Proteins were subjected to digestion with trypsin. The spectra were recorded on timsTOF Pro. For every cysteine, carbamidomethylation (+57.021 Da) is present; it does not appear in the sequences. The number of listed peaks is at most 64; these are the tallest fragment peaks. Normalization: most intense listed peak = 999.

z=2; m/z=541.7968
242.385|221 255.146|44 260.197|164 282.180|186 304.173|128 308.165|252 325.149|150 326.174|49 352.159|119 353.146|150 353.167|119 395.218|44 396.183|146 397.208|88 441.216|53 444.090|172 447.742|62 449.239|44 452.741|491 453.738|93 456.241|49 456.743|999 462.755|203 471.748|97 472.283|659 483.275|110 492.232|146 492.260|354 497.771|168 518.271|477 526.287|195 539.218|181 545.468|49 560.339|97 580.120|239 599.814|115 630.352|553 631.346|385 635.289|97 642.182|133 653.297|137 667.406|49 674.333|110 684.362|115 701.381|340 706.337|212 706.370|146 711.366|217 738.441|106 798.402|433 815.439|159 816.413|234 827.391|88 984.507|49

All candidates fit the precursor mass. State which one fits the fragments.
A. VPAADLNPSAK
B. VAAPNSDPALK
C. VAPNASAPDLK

Choose C, VAPNASAPDLK. Matched b and y ions by option: 2 for A, 4 for B and 7 for C.

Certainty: high, 99%
What each peak is: y9^2+ = 456.743; y4 = 472.283; y6 = 630.352; y8-17 = 798.402; y10^2+ = 492.260; y7 = 701.381; y5-17 = 526.287; y2 = 260.197; y8 = 815.439; y7-17 = 684.362; int(APDL) = 397.208; y9-18^2+ = 447.742; int(PDL) = 326.174